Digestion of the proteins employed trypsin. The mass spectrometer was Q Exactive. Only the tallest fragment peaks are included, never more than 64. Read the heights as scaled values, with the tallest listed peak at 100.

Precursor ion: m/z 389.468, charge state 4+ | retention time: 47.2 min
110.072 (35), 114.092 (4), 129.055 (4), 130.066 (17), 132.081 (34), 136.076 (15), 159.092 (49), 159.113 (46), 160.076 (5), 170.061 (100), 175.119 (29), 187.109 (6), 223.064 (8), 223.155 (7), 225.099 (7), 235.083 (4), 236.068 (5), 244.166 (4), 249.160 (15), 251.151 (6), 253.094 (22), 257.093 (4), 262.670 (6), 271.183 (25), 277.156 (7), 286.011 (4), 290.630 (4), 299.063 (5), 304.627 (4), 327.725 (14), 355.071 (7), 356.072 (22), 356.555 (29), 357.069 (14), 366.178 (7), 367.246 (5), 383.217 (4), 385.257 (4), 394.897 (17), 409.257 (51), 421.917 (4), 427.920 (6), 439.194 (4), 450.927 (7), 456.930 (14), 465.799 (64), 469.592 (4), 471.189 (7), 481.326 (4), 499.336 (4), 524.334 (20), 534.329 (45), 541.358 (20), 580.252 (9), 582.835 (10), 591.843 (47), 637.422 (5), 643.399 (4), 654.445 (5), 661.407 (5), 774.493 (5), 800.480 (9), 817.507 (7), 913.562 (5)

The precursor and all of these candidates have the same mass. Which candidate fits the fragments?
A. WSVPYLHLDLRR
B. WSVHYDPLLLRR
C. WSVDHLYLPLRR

C
Number of matched b and y ions: 5 for A, 5 for B and 14 for C.

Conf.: almost certain
Peaks accounted for: 465.799 [y7(2+)], 409.257 [y6(2+)], 159.092 [imm. W], 591.843 [y9(2+)], 159.113 [SV-CO internal], 534.329 [y8(2+)], 110.072 [imm. H], 356.555 [y8(3+)], 175.119 [y1], 271.183 [y4(2+)], 253.094 [DH internal], 541.358 [y4], 524.334 [y4-NH3], 394.897 [y9(3+)], 136.076 [imm. Y], 249.160 [LY-CO internal], 456.930 [y11(3+)], 327.725 [y5(2+)], 582.835 [y9-H2O(2+)], 800.480 [y6-NH3], 277.156 [LY internal], 366.178 [DHL internal], 225.099 [DH-CO internal], 817.507 [y6], 223.155 [HL-CO internal], 251.151 [HL internal], 262.670 [y4-NH3(2+)], 187.109 [SV internal], 427.920 [y10(3+)], 637.422 [y5-NH3], 367.246 [PLR internal], 654.445 [y5], 913.562 [y7-NH3], 439.194 [SVDH internal]